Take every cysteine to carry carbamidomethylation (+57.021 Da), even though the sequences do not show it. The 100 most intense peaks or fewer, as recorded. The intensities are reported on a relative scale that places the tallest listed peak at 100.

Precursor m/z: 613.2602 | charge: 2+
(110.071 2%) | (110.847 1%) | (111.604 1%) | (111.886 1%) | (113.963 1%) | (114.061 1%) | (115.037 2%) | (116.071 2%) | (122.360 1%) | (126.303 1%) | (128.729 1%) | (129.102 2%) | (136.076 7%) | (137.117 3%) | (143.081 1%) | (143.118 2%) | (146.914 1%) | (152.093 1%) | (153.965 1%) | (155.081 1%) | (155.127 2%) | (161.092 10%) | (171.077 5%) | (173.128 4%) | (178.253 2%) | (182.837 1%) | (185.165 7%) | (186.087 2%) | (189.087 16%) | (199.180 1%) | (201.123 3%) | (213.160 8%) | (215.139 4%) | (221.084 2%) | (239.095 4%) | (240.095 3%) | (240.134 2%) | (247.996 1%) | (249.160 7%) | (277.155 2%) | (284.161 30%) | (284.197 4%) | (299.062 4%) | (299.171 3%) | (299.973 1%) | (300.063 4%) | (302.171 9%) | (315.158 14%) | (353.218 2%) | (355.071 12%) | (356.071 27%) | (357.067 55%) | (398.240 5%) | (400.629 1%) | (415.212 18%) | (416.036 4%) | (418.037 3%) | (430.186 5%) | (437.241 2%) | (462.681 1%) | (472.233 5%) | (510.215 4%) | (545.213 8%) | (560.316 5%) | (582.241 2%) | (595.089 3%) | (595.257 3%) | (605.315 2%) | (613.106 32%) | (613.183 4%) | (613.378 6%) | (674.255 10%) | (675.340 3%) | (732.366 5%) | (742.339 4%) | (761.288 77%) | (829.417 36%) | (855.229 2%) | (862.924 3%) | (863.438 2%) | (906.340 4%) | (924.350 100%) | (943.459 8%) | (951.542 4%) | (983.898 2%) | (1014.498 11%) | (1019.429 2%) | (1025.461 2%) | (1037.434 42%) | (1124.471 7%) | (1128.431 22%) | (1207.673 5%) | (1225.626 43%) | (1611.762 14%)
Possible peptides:
1. TSLYSEDDCK(+8) 0.99
Modified residues: a heavy SILAC label on K10
Formula: C43[13C]6H76N10[15N]2O22S
Calculated monoisotopic mass: 1224.5060 Da
Error: -0.1 ppm
Share of listed intensity explained: 46%
Bonds covered: 9 of 9
Protein: Acetyl-CoA carboxylase 2 (ACACB, O00763)
Taxon: Homo sapiens
Observed mass: 1224.506 Da
Assignments: 136.076 [imm(Y)], 137.117 [y1-H2O+], 155.127 [y1+], 161.092 [a2+], 171.077 [b2-H2O+], 173.128 [int. SL-CO], 189.087 [b2+], 201.123 [int. SL], 249.160 [int. LY-CO], 277.155 [int. LY], 284.161 [b3-H2O+], 302.171 [b3+], 315.158 [y2+], 430.186 [y3+], 462.681 [y7++], 510.215 [y8-H2O++], 545.213 [y4+], 674.255 [y5+], 761.288 [y6+], 906.340 [y7-H2O+], 924.350 [y7+], 1019.429 [y8-H2O+], 1037.434 [y8+], 1124.471 [y9+]

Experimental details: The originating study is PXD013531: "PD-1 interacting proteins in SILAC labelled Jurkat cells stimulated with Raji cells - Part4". Origin (species): Homo sapiens. The peptides come from proteins digested with trypsin. MS used: Orbitrap Fusion Lumos. Fragment peaks have been charge-reduced to 1+ wherever their charge could be determined.